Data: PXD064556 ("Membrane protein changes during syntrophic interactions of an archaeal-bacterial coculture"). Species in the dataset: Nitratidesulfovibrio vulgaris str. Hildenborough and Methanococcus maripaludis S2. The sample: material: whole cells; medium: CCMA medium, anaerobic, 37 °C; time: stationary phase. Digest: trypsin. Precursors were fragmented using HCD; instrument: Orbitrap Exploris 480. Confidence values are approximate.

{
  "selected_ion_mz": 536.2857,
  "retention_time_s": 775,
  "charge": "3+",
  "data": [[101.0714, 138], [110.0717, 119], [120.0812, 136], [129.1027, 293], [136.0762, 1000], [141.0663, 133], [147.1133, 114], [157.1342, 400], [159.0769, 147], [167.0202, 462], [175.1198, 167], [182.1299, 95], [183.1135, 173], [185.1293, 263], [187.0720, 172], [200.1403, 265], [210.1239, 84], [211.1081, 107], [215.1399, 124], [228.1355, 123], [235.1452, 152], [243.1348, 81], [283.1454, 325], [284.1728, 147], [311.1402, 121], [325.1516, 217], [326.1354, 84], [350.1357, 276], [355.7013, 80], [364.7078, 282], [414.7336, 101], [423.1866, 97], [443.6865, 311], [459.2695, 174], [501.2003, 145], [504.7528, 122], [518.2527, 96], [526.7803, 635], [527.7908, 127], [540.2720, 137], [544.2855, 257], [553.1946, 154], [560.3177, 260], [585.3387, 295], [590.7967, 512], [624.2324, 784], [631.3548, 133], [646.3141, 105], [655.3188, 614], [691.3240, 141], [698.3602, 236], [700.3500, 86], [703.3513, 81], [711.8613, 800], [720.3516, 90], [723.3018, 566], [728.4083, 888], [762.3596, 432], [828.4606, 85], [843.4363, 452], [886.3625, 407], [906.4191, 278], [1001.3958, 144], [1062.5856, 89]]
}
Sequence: ALLETAARPDEAGHR
Probability: 0.90
Molecular formula: C67H111N23O23 | Calculated monoisotopic mass: 1605.8223 Da | Bond coverage: 6 of 14 | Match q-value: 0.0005 | Source protein: Uncharacterized protein (DVU_3219, Q725H7) | Species: Nitratidesulfovibrio vulgaris | Neutral mass: 1605.835 Da | Residues the ladder does not order: A1-L2, A7-H14
Assigned peaks: y(13)^2+ 711.8613, y(12)^2+ 655.3188, y(11)^2+ 590.7967, a(2) 157.1342, b(2) 185.1293, y(1) 175.1198, y(10)^2+ 540.2720, y(9)^2+ 504.7528, imm H 110.0717, y(12)-18^2+ 646.3141, y(13)-17^2+ 703.3513
Further peaks fit a co-eluting peptide: QVDPATGNLR/2 at m/z 535.79, with b(2) 228.1355, y(4) 459.2695, y(5) 560.3177, y(6) 631.3548, y(7) 728.4083, y(8) 843.4363